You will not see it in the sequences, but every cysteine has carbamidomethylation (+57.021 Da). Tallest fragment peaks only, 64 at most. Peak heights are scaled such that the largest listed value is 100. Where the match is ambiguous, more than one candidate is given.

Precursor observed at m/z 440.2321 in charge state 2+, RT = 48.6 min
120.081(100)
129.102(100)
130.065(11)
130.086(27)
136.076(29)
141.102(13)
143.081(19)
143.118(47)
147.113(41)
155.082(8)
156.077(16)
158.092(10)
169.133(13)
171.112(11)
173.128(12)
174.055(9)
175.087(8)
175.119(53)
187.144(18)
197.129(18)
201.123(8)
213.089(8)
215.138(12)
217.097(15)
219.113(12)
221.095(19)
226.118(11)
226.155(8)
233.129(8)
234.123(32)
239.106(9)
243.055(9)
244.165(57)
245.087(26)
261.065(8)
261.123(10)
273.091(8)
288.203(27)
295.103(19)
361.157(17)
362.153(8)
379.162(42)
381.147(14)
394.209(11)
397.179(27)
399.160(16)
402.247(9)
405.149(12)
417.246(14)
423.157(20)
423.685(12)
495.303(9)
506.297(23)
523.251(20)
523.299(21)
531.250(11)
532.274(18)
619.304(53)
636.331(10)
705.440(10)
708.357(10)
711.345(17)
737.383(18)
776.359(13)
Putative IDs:
1. AATLEGW(kyn)K, 0.90
PTMs: oxidation to kynurenine on W7 | Chemical formula: C39H62N10O13 | Monoisotopic mass: 878.4498 Da | Matched intensity: 24% | Source protein: Nuclear pore complex protein Nup107 (NUP107, P57740) | Residues: 375-382 | Organism: Homo sapiens | Stretches of unproven order: G6-W7
Peaks accounted for: 147.113 is y1, 394.209 is y3, 523.251 is y4, 636.331 is y5, 737.383 is y6, 143.081 is b2, 129.102 is y1-H2O, 130.086 is y1-NH3, 619.304 is y5-NH3, 226.118 is b3-H2O

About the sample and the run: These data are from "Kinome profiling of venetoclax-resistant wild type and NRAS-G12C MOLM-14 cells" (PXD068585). The sample derives from Homo sapiens. Conditions of this sample: strain: MOLM-14; material: cells; genotype: NRAS G12C; extract: multiplexed kinase inhibitor bead enrichment. Proteolysis: trypsin. Fragmentation by HCD; spectra measured on Q Exactive HF.